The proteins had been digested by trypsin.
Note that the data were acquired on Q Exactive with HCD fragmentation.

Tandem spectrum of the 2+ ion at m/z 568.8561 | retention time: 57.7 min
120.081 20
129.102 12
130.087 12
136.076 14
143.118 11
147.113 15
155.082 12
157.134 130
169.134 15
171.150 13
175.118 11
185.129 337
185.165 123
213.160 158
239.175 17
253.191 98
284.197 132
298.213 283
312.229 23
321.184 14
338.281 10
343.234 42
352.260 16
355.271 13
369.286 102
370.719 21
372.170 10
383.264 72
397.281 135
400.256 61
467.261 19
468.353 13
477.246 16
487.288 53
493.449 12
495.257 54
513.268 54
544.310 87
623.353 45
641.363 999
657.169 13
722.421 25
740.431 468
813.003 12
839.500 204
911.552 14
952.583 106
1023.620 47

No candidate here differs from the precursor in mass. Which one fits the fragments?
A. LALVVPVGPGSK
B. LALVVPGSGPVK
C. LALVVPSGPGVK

Answer: B

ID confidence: 0.99
Peaks accounted for:
* 641.36 = y7
* 740.43 = y8
* 185.13 = b2
* 298.21 = b3
* 839.50 = y9
* 213.16 = internal LV
* 397.28 = b4
* 284.20 = internal ALV
* 157.13 = a2
* 185.17 = internal LV-CO
* 952.58 = y10
* 369.29 = a4
* 544.31 = y6
* 383.26 = internal ALVV
* 400.26 = y4
* 495.26 = internal PGSGPV
* 487.29 = y5
* 1023.62 = y11
* 623.35 = y7-H2O
* 343.23 = y3
* 722.42 = y8-H2O
* 312.23 = internal LVV
* 370.72 = y8^2
* 147.11 = y1
* 321.18 = y7^2
* 130.09 = y1-NH3
* 129.10 = y1-H2O
* 155.08 = internal PG